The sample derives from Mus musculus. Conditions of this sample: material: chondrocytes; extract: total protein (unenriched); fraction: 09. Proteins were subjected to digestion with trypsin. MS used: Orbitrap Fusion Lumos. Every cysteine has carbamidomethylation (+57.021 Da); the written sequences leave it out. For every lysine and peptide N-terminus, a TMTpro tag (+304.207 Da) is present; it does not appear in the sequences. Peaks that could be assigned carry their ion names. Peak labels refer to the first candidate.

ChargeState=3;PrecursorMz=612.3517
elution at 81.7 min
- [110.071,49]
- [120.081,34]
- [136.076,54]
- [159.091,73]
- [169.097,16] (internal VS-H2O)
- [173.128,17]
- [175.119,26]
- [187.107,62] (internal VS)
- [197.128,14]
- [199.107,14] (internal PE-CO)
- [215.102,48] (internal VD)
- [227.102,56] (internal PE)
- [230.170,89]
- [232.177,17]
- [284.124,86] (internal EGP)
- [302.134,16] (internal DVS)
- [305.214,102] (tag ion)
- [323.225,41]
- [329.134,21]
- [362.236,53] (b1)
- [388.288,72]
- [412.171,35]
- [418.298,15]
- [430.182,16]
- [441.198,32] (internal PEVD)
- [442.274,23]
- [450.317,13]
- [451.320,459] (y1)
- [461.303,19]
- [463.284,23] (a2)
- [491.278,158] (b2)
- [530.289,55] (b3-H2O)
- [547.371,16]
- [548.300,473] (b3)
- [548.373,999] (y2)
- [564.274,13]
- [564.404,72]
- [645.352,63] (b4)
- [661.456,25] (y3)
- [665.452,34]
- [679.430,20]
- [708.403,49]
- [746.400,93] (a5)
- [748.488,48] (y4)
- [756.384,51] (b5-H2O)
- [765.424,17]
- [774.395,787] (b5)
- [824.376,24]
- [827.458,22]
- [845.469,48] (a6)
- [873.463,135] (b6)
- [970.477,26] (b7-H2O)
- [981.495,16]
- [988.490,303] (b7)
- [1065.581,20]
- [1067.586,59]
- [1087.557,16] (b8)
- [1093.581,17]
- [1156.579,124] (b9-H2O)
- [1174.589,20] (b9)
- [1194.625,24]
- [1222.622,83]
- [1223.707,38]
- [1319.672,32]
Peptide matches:
  GEGPEVDVSLPK, probability 99%
PTMs: only the fixed ones; Chemical formula: C69[13C]14H137N15[15N]4O26; Calculated monoisotopic mass: 1834.0333 Da; Mass error: -0.0 ppm; Source protein: AHNAK nucleoprotein (Ahnak, E9Q616); Organism: Mus musculus; Observed mass: 1834.033 Da